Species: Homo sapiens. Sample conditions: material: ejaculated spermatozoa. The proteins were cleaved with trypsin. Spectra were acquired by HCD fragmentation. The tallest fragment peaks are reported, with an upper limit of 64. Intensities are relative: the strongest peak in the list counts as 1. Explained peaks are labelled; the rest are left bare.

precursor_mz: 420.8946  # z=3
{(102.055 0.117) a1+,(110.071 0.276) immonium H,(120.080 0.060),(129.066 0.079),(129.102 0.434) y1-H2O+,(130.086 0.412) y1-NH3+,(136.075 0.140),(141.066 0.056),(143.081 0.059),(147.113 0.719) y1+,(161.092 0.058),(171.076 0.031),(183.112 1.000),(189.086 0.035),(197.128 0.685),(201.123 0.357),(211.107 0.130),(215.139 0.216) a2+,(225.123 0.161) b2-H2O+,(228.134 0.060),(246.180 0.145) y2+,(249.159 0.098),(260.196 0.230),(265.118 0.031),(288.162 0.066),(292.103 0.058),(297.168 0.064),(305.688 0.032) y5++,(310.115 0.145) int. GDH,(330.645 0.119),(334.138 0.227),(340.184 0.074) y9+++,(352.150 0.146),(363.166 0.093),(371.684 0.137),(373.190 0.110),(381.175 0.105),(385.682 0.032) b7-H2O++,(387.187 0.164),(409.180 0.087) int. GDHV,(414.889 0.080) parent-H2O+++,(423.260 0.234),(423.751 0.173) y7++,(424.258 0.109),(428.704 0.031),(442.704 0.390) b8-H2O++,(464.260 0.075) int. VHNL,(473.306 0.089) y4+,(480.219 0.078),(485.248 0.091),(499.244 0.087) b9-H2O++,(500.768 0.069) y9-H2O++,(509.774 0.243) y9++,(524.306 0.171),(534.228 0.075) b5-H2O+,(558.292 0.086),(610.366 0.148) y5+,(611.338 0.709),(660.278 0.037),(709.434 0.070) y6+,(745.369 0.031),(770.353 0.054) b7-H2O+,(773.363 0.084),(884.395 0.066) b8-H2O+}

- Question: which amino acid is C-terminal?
  Lysine, i.e. K.

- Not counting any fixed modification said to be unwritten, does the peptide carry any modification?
  Modifications to report: none.

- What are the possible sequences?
  ELGDHVHNLVK
P(correct): 0.99
Next best: none